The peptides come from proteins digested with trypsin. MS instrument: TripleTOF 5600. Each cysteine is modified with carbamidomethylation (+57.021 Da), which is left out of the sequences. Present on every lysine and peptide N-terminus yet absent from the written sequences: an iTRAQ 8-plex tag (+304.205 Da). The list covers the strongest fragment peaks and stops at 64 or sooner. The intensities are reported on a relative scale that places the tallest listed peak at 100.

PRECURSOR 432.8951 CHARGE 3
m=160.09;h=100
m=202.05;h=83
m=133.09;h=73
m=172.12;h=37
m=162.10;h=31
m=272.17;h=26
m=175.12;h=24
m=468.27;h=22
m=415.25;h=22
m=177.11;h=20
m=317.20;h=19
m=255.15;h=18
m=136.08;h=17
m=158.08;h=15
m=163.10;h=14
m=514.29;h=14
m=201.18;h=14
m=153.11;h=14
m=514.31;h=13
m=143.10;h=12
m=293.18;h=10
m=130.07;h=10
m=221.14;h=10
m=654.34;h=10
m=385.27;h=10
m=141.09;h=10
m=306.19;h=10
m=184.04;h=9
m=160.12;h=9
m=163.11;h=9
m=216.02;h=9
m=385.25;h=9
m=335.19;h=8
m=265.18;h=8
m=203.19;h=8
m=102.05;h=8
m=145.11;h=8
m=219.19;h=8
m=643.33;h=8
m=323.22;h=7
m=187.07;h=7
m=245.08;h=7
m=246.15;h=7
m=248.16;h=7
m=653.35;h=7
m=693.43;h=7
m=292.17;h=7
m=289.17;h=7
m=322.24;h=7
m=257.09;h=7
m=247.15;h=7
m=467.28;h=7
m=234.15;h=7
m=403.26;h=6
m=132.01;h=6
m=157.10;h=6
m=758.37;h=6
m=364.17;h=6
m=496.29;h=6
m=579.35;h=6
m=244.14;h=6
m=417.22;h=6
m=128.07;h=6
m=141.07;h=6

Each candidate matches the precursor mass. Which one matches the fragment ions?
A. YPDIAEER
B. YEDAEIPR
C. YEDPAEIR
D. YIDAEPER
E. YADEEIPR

E, namely YADEEIPR. b and y ions matched in the spectrum: 2 for A, 6 for B, 3 for C, 2 for D and 8 for E.

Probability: 99%
Fragment assignments: 136.08 (Y immonium); 175.12 (y1); 255.15 (y2-NH3); 272.17 (y2); 385.25 (y3); 468.27 (b1); 496.29 (y4-H2O); 514.31 (y4); 643.33 (y5); 654.34 (b3); 758.37 (y6)